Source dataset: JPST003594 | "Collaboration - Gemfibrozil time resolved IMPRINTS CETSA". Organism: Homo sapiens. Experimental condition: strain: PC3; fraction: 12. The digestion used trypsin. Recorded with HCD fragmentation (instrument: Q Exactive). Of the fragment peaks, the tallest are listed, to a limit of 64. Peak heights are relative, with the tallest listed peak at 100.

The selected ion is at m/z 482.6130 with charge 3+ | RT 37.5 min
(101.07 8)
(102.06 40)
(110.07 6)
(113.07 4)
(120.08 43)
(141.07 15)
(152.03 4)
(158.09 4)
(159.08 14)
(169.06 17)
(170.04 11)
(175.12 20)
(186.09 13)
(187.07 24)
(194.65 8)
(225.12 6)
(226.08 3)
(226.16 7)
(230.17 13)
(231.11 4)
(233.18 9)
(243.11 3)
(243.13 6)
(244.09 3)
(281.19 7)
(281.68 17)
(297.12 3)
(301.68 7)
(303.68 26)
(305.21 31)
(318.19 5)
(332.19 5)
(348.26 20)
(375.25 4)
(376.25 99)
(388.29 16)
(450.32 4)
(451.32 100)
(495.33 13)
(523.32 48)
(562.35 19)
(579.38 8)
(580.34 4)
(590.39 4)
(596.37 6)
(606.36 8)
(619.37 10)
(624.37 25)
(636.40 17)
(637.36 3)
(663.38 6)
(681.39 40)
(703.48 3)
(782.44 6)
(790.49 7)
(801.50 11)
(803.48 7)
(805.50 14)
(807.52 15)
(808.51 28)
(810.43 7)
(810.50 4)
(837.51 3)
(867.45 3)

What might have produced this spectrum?
[TMTpro]-AFTGEGQK[TMTpro] (99%)

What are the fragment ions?
451.32 y1 | 226.16 y1^2 | 579.38 y2 | 636.40 y3 | 376.25 b1 | 523.32 b2 | 624.37 b3 | 681.39 b4 | 810.43 b5 | 867.45 b6 | 562.35 y2-NH3 | 281.68 y2-NH3^2 | 619.37 y3-NH3 | 606.36 b3-H2O | 663.38 b4-H2O | 348.26 a1 | 495.33 a2 | 596.37 a3 | 782.44 a5 | 141.07 int TG-H2O | 158.09 int GQ-CO | 159.08 int TG | 169.06 int GE-H2O | 186.09 int GQ | 187.07 int GE | 226.08 int GEG-H2O | 244.09 int GEG | 101.07 Q immonium | 102.06 E immonium | 120.08 F immonium | 305.21 tag ion

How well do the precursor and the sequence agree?
That is an error of 0.0 ppm, since the calculated m/z is 482.6130.

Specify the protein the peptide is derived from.
NSFL1 cofactor p47 (NSFL1C, Q9UNZ2), residues 252 to 259.

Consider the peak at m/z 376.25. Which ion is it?
The peak at m/z 376.25 is assigned to b1, which represents the first residue (A), charge 1+.